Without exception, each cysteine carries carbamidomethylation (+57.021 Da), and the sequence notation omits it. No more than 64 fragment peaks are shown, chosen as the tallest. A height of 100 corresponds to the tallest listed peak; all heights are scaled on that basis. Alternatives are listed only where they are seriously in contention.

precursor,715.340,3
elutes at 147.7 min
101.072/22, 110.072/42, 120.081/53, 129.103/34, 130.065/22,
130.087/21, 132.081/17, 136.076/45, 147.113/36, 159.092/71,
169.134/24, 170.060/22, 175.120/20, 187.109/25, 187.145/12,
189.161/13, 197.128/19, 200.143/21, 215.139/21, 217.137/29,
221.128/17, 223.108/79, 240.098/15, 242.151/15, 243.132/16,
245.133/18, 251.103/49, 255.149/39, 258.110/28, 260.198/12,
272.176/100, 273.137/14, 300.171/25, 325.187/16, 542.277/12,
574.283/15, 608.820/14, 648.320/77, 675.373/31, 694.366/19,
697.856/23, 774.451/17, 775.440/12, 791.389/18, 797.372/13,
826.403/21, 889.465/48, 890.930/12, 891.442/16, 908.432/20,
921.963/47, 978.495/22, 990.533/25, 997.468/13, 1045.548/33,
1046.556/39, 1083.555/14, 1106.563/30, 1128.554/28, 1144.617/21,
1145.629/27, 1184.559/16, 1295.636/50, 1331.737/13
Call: SYLEAADVPDTLCHHLFR
Match confidence: 0.80
Measured neutral mass: 2142.998 Da
Peak annotations:
| m/z | ion |
|---|---|
| 110.07 | imm H |
| 120.08 | imm F |
| 136.08 | imm Y |
| 175.12 | y1 |
| 223.11 | a2 |
| 251.10 | b2 |
| 258.11 | int. AAD |
| 542.28 | y8 2+ |
| 648.32 | y10 2+ |
| 697.86 | y11 2+ |
| 826.40 | y14 2+ |
| 890.93 | y15 2+ |
| 1083.56 | y8 |
| 1295.64 | y10 |

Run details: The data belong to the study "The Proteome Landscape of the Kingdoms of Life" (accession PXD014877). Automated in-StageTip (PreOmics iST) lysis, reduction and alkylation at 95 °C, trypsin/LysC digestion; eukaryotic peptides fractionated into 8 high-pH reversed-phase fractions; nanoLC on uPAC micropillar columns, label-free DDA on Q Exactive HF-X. Conditions of this sample: organism: Gallus gallus; fraction: high-pH fraction 7. The sample was digested using trypsin. Fragmentation: HCD.